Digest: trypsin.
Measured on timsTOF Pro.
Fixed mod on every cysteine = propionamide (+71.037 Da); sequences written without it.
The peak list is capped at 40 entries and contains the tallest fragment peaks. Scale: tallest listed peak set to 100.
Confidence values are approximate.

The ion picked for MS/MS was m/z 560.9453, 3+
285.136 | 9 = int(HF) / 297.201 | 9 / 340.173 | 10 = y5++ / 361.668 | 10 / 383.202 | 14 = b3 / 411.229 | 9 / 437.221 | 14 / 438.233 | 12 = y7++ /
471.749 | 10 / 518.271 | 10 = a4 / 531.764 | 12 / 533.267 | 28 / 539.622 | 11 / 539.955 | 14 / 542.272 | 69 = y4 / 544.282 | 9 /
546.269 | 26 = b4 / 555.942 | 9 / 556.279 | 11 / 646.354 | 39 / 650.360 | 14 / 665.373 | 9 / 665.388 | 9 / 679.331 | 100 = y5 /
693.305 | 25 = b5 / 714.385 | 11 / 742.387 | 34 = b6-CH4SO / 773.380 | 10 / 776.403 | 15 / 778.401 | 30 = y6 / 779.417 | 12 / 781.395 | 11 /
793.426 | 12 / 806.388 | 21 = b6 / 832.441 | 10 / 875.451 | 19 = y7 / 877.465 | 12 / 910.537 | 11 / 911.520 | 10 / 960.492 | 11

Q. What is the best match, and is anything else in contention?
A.
#1 RPEYM(ox)LPVHFYGR (good)